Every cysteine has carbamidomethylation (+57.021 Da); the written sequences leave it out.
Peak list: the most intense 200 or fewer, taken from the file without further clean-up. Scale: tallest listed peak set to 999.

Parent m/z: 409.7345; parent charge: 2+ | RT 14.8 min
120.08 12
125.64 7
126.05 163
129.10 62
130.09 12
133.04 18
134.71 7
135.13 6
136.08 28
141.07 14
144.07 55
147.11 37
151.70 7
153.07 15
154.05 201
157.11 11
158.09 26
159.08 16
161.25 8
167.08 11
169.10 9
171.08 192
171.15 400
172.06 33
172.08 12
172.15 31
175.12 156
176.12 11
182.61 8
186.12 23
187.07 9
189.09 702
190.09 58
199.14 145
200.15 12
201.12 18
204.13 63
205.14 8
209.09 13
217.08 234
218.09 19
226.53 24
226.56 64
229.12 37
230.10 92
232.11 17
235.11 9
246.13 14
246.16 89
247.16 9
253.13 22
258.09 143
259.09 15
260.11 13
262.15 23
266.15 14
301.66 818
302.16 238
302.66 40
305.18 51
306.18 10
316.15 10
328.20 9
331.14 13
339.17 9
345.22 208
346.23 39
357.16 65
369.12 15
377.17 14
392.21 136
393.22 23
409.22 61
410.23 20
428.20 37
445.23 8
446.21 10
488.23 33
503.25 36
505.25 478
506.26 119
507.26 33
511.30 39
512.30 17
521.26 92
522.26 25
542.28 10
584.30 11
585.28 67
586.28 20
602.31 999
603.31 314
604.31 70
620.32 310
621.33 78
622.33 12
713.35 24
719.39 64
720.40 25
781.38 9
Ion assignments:
129.10  y1-H2O
130.09  y1-NH3
141.07  internal TG-H2O
147.11  y1
159.08  internal TG
171.08  internal ST-H2O
171.15  a2
172.08  internal ST-H2O iso1
172.15  a2 iso1
186.12  y2-H2O
189.09  internal ST
190.09  internal ST iso1
199.14  b2
200.15  b2 iso1
201.12  internal VE-CO
204.13  y2
205.14  y2 iso1
217.08  internal ES
218.09  internal ES iso1
229.12  internal VE
301.66  y6-H2O(2+)
302.16  y6-H2O(2+) iso1
302.66  y6-H2O(2+) iso2
305.18  y3
306.18  y3 iso1
316.15  internal VES
392.21  y4
393.22  y4 iso1
503.25  y5-H2O
521.26  y5
522.26  y5 iso1
602.31  y6-H2O
603.31  y6-H2O iso1
604.31  y6-H2O iso2
620.32  y6
621.33  y6 iso1
622.33  y6 iso2
719.39  y7
720.40  y7 iso1
Rank 1: VVVESTGK, probability 0.99
Molecular formula: C35H63N9O13
Cleavages seen: 7 of 7
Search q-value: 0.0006
Protein's organism: Fervidobacterium changbaicum
Measured neutral mass: 817.454 Da
Stretches of unproven order: none

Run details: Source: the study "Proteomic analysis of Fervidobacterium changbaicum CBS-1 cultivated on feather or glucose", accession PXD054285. Sample: Fervidobacterium changbaicum. The sample: strain: CBS-1; genome: CP026721. Digest: trypsin. The mass spectrometer used for acquisition was Orbitrap Exploris 480.